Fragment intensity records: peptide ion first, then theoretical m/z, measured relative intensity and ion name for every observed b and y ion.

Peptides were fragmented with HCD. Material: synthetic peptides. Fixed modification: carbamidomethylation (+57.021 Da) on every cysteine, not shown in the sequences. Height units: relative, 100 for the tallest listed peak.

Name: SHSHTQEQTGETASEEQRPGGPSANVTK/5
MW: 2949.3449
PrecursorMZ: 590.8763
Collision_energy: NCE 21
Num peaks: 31
225.098 2 b2
358.701 6 y7^2+
408.174 2 b11^3+
441.857 10 b12^3+
447.569 2 y13^3+
464.248 6 y10^2+
465.536 4 b13^3+
468.202 4 b8^2+
490.583 4 y14^3+
494.547 6 b14^3+
518.726 8 b9^2+
519.594 27 y15^3+
542.299 8 y11^2+
543.273 8 y16^3+
547.237 12 b10^2+
576.955 6 y17^3+
606.328 29 y12^2+
611.758 47 b11^2+
619.341 2 y6
662.282 43 b12^2+
670.849 57 y13^2+
678.295 2 b6
697.800 22 b13^2+
735.371 43 y14^2+
741.316 6 b14^2+
778.887 100 y15^2+
805.838 4 b15^2+
814.405 14 y16^2+
864.929 6 y17^2+
927.489 4 y10
935.397 2 b8

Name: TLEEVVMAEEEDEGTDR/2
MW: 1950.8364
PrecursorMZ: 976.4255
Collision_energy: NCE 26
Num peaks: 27
175.119 6 y1
215.139 17 b2
290.146 5 y2
344.182 14 b3
391.194 4 y3
448.215 16 y4
473.224 37 b4
572.293 54 b5
577.258 13 y5
671.361 41 b6
690.783 2 y12^2+
692.285 16 y6
802.401 17 b7
821.327 20 y7
869.360 4 y15^2+
873.439 14 b8
950.370 35 y8
1002.481 8 b9
1079.412 64 y9
1131.524 3 b10
1150.449 86 y10
1260.566 2 b11
1281.490 100 y11
1380.558 69 y12
1479.627 12 y13
1608.669 6 y14
1737.712 2 y15

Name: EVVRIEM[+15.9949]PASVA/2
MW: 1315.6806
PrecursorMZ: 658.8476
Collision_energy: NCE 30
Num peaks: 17
189.123 23 y2
229.118 8 b2
276.155 6 y3
328.187 1 b3
363.711 2 b6^2+
437.229 44 b7^2+
444.245 18 y5
484.288 4 b4
485.755 14 b8^2+
521.273 17 b9^2+
564.790 19 b10^2+
597.372 3 b5
726.414 24 b6
873.450 100 b7
1041.540 22 b9
1088.577 2 y10
1128.572 28 b10

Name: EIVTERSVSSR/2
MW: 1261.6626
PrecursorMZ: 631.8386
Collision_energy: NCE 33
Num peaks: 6
175.119 67 y1
243.134 67 b2
346.196 67 y6^2+
535.283 33 y5
567.317 100 y10^2+
1088.558 17 b10

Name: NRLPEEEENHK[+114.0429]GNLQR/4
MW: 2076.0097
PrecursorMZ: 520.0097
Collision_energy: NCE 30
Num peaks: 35
175.119 8 y1
192.621 2 b3^2+
208.634 2 y3^2+
241.148 6 b4^2+
271.151 26 b2
303.178 8 y2
305.669 6 b5^2+
370.190 6 b6^2+
384.235 100 b3
415.236 5 y6^2+
416.262 9 y3
434.712 2 b7^2+
446.888 1 y10^3+
483.765 14 y7^2+
489.903 2 y11^3+
530.305 6 y4
540.786 19 y8^2+
554.592 3 b13^3+
565.268 13 y13^3+
587.326 27 y5
605.308 28 y9^2+
610.331 46 b5
624.784 2 b10^2+
654.996 15 y15^3+
669.829 43 y10^2+
734.350 52 y11^2+
739.373 20 b6
774.363 1 b12^2+
798.872 18 y12^2+
829.464 9 y6
847.398 4 y13^2+
868.416 5 b7
966.523 2 y7
997.458 2 b8
1111.501 2 b9

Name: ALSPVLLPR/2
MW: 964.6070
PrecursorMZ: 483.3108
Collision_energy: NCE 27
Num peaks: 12
185.128 36 b2
272.160 19 b3
299.208 3 y5^2+
347.734 100 y6^2+
385.256 21 y3
391.250 47 y7^2+
468.282 1 b5
498.340 52 y4
581.366 1 b6
597.408 27 y5
694.450 74 b7
781.493 60 y7

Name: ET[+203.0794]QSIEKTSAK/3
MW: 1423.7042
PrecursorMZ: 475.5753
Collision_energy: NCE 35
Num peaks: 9
147.113 34 y1
218.150 14 y2
305.182 28 y3
406.230 62 y4
534.325 61 y5
663.367 82 y6
776.451 45 y7
863.483 100 y8
991.542 16 y9

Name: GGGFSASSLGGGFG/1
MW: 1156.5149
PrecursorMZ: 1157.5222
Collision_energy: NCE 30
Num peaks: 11
223.108 28 y2
280.129 32 y3
319.140 100 b4
337.151 56 y4
394.172 82 y5
406.172 60 b5
477.209 80 b6
507.256 89 y6
564.241 59 b7
681.320 49 y8
821.379 43 b10

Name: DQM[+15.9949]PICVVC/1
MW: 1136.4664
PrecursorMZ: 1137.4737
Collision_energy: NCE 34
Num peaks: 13
179.048 11 y1
244.093 77 b2
278.117 34 y2
377.185 2 y3
391.128 100 b3
488.181 7 b4
537.216 10 y4
601.265 17 b5
747.353 20 y6
761.296 8 b6
860.364 6 b7
894.388 2 y7
959.432 2 b8